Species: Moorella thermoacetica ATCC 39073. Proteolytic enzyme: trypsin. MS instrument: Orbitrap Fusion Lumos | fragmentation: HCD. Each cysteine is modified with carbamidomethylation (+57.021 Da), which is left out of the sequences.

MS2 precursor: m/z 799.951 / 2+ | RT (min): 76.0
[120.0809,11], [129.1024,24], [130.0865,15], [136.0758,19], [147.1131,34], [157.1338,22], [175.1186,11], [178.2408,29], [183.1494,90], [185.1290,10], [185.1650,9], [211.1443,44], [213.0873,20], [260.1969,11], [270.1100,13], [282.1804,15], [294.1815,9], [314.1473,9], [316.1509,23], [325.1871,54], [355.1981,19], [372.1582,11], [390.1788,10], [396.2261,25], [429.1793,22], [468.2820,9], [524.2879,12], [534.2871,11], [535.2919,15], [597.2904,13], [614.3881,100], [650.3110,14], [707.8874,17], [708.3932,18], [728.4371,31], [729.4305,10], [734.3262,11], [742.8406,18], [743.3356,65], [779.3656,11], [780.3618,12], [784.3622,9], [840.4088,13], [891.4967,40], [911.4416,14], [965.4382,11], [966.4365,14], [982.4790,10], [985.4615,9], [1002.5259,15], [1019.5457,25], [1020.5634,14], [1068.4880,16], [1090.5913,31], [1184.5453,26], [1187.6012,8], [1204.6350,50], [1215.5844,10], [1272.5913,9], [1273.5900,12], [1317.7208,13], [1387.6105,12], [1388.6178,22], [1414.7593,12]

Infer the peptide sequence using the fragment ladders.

The precursor has m/z 799.951 and charge 2+, which gives a neutral mass of 1597.887 Da.

Stepping through the y ions from the C-terminus, beginning from water plus a proton (19.018):
y1 147.1131: +128.0953 = K
y2 260.1969: +113.0838 = L/I
y? 614.3881: +354.1912 = a stretch of undetermined residues
y? 728.4371: +114.0490 = N
y? 891.4967: +163.0596 = Y
y? 1019.5457: +128.0490 = Q
y? 1090.5913: +71.0456 = A
y? 1204.6350: +114.0437 = N
y? 1317.7208: +113.0858 = L/I
y? 1414.7593: +97.0385 = P
From the last y ion up to MH+: 184.14 = possibly A + L/I (order not shown)

b ions, from the N-terminus, starting at a proton (1.007):
b2 185.1290: +184.1217 = possibly A + L/I (order not shown)
b3 282.1804: +97.0514 = P

What the steps support is [gap 184.1217]PLNAQYN[gap 354.1912]LK; they leave the rest open. L = Leu or Ile.

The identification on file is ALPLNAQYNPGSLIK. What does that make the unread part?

The gap of 184.1217 is AL, calculated 184.121.
The gap of 354.1912 is PGSL, calculated 354.190.
The peptide's calculated mass is 1597.883 Da.

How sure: almost certain
What each peak is:
m/z 147.1131: y1
m/z 260.1969: y2
m/z 614.3881: y6
m/z 728.4371: y7
m/z 891.4967: y8
m/z 1019.5457: y9
m/z 1090.5913: y10
m/z 1204.6350: y11
m/z 1317.7208: y12
m/z 1414.7593: y13
m/z 707.8874: y13^2
m/z 185.1290: b2
m/z 282.1804: b3
m/z 129.1024: y1-H2O
m/z 130.0865: y1-NH3
m/z 1002.5259: y9-NH3
m/z 1187.6012: y11-NH3
m/z 157.1338: a2
m/z 314.1473: internal NAQ
m/z 325.1871: internal PLN
m/z 355.1981: internal PGSL
m/z 396.2261: internal PLNA
m/z 468.2820: internal PGSLI
m/z 136.0758: Imm-Y
m/z 708.3932: y13^2 iso1